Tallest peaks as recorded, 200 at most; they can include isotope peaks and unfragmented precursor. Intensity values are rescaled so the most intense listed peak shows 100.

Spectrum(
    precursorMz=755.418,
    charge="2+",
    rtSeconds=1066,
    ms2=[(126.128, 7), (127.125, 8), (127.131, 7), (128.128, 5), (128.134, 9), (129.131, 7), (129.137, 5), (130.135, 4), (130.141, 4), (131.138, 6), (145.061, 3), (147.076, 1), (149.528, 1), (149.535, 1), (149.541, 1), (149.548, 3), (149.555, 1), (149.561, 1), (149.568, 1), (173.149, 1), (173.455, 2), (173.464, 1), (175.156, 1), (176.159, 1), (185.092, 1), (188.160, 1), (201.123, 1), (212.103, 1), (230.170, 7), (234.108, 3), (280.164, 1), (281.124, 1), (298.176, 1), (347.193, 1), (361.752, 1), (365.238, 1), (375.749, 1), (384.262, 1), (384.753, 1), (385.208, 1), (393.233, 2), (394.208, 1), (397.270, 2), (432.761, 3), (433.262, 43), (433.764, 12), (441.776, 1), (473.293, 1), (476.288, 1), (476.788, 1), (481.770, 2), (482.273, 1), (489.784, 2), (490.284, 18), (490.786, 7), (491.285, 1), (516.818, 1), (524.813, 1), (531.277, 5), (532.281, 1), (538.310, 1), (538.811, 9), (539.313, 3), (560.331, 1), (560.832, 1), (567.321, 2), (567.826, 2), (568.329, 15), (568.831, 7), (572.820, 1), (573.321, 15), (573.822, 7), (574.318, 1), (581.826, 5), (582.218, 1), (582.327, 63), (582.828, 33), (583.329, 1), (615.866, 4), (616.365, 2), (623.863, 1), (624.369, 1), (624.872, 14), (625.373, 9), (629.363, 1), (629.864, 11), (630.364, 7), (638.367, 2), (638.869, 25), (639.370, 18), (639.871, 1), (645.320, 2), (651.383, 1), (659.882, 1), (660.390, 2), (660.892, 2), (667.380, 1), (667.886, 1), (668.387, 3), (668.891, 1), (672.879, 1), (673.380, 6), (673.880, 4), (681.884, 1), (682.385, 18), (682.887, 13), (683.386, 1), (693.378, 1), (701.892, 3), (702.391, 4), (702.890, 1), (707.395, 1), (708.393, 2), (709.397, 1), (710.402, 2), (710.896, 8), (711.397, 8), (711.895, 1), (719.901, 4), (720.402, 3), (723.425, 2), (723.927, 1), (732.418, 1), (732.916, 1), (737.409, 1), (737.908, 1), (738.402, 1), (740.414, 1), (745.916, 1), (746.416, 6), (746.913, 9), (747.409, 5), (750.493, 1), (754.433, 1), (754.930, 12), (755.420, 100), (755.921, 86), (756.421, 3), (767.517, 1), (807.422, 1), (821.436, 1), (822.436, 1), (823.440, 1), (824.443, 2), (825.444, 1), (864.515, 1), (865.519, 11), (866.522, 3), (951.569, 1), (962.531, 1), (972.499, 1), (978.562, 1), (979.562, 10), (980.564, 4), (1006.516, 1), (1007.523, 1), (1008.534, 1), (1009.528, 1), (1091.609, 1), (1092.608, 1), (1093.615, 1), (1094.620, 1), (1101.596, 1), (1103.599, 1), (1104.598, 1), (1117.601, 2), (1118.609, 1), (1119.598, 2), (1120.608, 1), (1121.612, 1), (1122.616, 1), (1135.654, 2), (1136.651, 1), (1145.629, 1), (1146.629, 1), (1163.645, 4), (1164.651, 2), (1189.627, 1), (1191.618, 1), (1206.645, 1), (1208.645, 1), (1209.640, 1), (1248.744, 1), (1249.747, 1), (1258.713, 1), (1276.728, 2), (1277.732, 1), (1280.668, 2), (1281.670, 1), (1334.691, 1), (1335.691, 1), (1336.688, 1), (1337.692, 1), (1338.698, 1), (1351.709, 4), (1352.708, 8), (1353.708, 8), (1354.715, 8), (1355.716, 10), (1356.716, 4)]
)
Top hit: [+229.1629]-YK[+229.1629]DNPSISGA (0.99)
Modified residues: a TMT 6/10/11-plex tag on the N-terminus and a TMT 6/10/11-plex tag on K2; Molecular formula: C61[13C]8H110N14[15N]2O21; Calculated mass: 1508.8241 Da; Cleavages seen: 9 of 9; From protein: Leucine-rich repeat-containing protein 37B (LRRC37B, Q96QE4); Neutral mass: 1508.821 Da; Stretches of unproven order: none
Annotation:
| m/z | ion |
|---|---|
| 755.420 | prec(2+) |
| 755.921 | prec(2+)+i |
| 582.327 | b6(2+) |
| 582.828 | b6(2+)+i |
| 638.869 | b7(2+) |
| 639.370 | b7(2+)+i |
| 682.385 | b8(2+) |
| 573.321 | b6-H2O(2+) |
| 682.887 | b8(2+)+i |
| 865.519 | b3 |
| 629.864 | b7-H2O(2+) |
| 979.562 | b4 |
| 746.913 | prec-NH3(2+) |
| 538.811 | b5(2+) |
| 128.134 | tag reporter |
| 127.125 | tag reporter |
| 711.397 | b9(2+)+i |
| 710.896 | b9(2+) |
| 573.822 | b6-H2O(2+)+i |
| 230.170 | tag ion |
| 630.364 | b7-H2O(2+)+i |
| 127.131 | tag reporter |
| 126.128 | tag reporter |
| 129.131 | tag reporter |
| 746.416 | prec-H2O(2+) |
| 673.380 | b8-H2O(2+) |
| 131.138 | tag reporter |
| 128.128 | tag reporter |
| 129.137 | tag reporter |
| 747.409 | prec-NH3(2+)+i |
| 531.277 | y6 |
| 673.880 | b8-H2O(2+)+i |
| 130.141 | tag reporter |
| 1163.645 | b6 |
| 980.564 | b4+i |
| 130.135 | tag reporter |
| 702.391 | b9-H2O(2+)+i |
| 756.421 | prec(2+)+2i |
| 234.108 | y3 |
| 539.313 | b5(2+)+i |
| 866.522 | b3+i |
| 701.892 | b9-H2O(2+) |
| 145.061 | SG internal |
| 1117.601 | y9 |
| 393.233 | b1 |
| 1164.651 | b6+i |
| 1135.654 | a6 |
| 1276.728 | b7 |
| 645.320 | y7 |
| 750.493 | b2 |
| 951.569 | a4 |
| 201.123 | SI internal |
| 1118.609 | y9+i |
| 583.329 | b6(2+)+2i |
| 147.076 | y2 |
| 365.238 | a1 |
| 1145.629 | b6-H2O |
| 1277.732 | b7+i |
| 574.318 | b6-H2O(2+)+2i |
| 185.092 | PS internal |
| 280.164 | PSI-H2O internal |
| 347.193 | y4 |
| 385.208 | PSIS internal |
| 1136.651 | a6+i |
| 1146.629 | b6-H2O+i |
| 298.176 | PSI internal |
| 639.871 | b7(2+)+2i |
| 683.386 | b8(2+)+2i |
| 212.103 | NP internal |
| 962.531 | b4-NH3 |
| 702.890 | b9-H2O(2+)+2i |
| 532.281 | y6+i |
| 711.895 | b9(2+)+2i |
| 1258.713 | b7-H2O |
| 473.293 | K[+229.1629]D internal |

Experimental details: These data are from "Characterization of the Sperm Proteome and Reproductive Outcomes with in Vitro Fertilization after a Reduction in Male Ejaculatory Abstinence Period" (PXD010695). The biological material was derived from Homo sapiens. The sample: material: sperm from semen; clinical group: normal. Enzymatic digestion was performed using trypsin. Instrument and fragmentation method: Orbitrap Fusion, HCD.